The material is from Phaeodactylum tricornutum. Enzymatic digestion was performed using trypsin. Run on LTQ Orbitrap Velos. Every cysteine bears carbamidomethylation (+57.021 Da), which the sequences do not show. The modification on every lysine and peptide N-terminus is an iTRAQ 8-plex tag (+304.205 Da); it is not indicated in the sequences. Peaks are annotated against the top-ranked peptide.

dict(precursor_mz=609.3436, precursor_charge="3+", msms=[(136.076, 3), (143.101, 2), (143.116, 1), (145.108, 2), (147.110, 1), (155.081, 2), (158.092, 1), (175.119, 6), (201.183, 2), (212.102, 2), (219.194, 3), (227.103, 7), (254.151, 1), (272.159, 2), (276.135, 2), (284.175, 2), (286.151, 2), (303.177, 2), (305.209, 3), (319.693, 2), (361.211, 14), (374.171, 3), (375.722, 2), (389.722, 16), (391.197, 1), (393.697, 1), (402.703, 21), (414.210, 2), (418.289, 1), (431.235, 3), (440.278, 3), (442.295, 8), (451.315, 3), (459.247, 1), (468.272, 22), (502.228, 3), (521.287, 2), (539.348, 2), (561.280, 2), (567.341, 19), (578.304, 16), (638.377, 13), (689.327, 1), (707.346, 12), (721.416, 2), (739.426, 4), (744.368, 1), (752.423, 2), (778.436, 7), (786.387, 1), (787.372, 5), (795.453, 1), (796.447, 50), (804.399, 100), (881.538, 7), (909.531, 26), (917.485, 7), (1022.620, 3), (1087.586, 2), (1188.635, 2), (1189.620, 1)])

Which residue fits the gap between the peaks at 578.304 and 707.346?
A gap of 129.042 fits glutamate (E), residue mass 129.043.

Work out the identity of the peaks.
175.119 is y1 | 303.177 is y2 | 431.235 is y3 | 578.304 is y4 | 707.346 is y5 | 804.399 is y6 | 402.703 is y6 2+ | 917.485 is y7 | 459.247 is y7 2+ | 1087.586 is y9 | 1188.635 is y10 | 468.272 is b1 | 567.341 is b2 | 638.377 is b3 | 739.426 is b4 | 796.447 is b5 | 909.531 is b6 | 1022.620 is b7 | 158.092 is y1-NH3 | 286.151 is y2-NH3 | 414.210 is y3-NH3 | 561.280 is y4-NH3 | 689.327 is y5-H2O | 786.387 is y6-H2O | 787.372 is y6-NH3 | 393.697 is y6-H2O 2+ | 721.416 is b4-H2O | 778.436 is b5-H2O | 440.278 is a1 | 539.348 is a2 | 881.538 is a6 | 227.103 is int(PE) | 254.151 is int(VAT-H2O) | 272.159 is int(VAT) | 276.135 is int(FQ) | 374.171 is int(PEF) | 502.228 is int(PEFQ) | 136.076 is imm Y

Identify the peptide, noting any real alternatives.
1. YVATGLLPEFQQR 99%

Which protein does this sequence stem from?
Uncharacterized protein (PHATRDRAFT_38124, B7G505), residues 174 to 186.